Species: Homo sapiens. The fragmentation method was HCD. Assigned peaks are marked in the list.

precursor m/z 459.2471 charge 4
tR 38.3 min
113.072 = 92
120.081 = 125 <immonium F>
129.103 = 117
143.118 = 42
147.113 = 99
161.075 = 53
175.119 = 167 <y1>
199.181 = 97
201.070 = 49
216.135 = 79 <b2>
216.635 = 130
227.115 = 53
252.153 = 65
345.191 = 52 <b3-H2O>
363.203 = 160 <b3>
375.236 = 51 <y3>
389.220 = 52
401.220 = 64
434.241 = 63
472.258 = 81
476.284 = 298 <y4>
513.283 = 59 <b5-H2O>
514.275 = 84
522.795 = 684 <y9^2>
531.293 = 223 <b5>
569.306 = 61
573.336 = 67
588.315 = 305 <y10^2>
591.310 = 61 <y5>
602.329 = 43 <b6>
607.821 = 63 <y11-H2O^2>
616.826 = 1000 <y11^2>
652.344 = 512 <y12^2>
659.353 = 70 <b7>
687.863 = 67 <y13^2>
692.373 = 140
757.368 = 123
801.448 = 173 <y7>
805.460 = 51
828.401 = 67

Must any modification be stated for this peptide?
No, nothing to report.

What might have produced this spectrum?
SKFPAAGMSRPLDTSLR, 99%